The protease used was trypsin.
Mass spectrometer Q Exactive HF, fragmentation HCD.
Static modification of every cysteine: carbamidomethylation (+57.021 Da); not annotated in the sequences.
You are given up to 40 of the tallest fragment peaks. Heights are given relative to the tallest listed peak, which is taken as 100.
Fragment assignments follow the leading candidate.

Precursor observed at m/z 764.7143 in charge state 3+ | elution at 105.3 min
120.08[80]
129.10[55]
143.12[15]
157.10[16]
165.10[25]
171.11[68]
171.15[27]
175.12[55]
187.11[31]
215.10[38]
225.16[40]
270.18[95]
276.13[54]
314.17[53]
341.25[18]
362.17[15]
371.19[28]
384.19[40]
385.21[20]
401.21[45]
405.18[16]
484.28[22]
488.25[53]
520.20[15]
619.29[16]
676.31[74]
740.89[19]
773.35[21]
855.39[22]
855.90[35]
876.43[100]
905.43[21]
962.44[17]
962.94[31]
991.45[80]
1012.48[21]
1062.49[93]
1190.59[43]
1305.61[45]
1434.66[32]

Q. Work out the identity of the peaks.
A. {"120.08": "Imm-F", "129.10": "int GV-CO", "143.12": "a2", "157.10": "int GV", "171.11": "b2", "175.12": "y1", "187.11": "int VD-CO", "215.10": "int VD", "270.18": "b3", "276.13": "int FQ", "314.17": "int VVD", "362.17": "int DVF", "371.19": "int GVVD", "384.19": "y3-NH3", "401.21": "y3", "405.18": "int FQE", "484.28": "b5", "488.25": "y4", "520.20": "int FQED", "619.29": "y5", "676.31": "y6", "773.35": "y14-NH3^2", "855.39": "y15^2", "855.90": "y15^2+i", "876.43": "y8", "962.44": "y17^2", "962.94": "y17^2+i", "991.45": "y9", "1062.49": "y10", "1190.59": "y11", "1305.61": "y12", "1434.66": "y13"}

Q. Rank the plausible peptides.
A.
* LGVVDVFQEDKADLSGMSPER	99%

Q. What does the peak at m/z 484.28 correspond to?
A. m/z 484.28 = b5; the first 5 residues (LGVVD), charge 1+.

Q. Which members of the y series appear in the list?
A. y1, y3, y4, y5, y6, y8, y9, y10, y11, y12, y13, y15 and y17.